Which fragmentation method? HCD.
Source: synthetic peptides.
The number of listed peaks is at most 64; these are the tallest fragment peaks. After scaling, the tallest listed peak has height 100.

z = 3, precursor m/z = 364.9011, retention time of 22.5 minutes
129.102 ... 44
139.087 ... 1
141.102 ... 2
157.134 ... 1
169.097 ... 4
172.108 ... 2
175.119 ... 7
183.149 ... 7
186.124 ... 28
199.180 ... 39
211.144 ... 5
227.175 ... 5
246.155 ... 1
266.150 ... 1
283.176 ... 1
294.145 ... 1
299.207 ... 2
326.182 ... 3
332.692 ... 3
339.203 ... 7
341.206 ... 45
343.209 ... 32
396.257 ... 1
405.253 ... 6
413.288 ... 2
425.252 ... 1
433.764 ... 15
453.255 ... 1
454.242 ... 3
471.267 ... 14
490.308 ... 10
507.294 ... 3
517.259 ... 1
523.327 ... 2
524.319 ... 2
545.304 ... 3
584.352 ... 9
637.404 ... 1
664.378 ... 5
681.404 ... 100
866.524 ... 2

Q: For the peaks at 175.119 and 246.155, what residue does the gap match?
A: They sit 71.036 apart, and that matches alanine (A) (residue mass 71.037).

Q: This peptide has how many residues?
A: Number of residues: 10.

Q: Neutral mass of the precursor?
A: 1091.681 Da. Working: subtract the proton mass 1.00728 from the m/z, then multiply by 3.

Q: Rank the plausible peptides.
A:
  LIGKPLQPAR - very strong

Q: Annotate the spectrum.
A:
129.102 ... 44 [none]
139.087 ... 1 [none]
141.102 ... 2 [int(PA-CO)]
157.134 ... 1 [none]
169.097 ... 4 [int(PA)]
172.108 ... 2 [y(3)^2+]
175.119 ... 7 [y(1)]
183.149 ... 7 [int(PL-CO)]
186.124 ... 28 [int(GK)]
199.180 ... 39 [a(2)]
211.144 ... 5 [int(PL)]
227.175 ... 5 [b(2)]
246.155 ... 1 [y(2)]
266.150 ... 1 [none]
283.176 ... 1 [int(GKP)]
294.145 ... 1 [none]
299.207 ... 2 [int(IGK)]
326.182 ... 3 [y(3)-NH3]
332.692 ... 3 [y(6)-NH3^2+]
339.203 ... 7 [int(PLQ)]
341.206 ... 45 [y(6)^2+]
343.209 ... 32 [y(3)]
396.257 ... 1 [none]
405.253 ... 6 [y(7)^2+]
413.288 ... 2 [none]
425.252 ... 1 [y(8)-NH3^2+]
433.764 ... 15 [y(8)^2+]
453.255 ... 1 [y(4)-H2O]
454.242 ... 3 [y(4)-NH3]
471.267 ... 14 [y(4)]
490.308 ... 10 [y(9)^2+]
507.294 ... 3 [int(PLQPA)]
517.259 ... 1 [none]
523.327 ... 2 [none]
524.319 ... 2 [none]
545.304 ... 3 [none]
584.352 ... 9 [y(5)]
637.404 ... 1 [none]
664.378 ... 5 [y(6)-NH3]
681.404 ... 100 [y(6)]
866.524 ... 2 [y(8)]

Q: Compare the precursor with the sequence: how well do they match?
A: From the calculated m/z, 364.9011, an error of 0.0 ppm follows.

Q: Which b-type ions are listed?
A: b2.

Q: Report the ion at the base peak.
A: At m/z 681.404: y(6), corresponding to the last 6 residues (PLQPAR), charge 1+.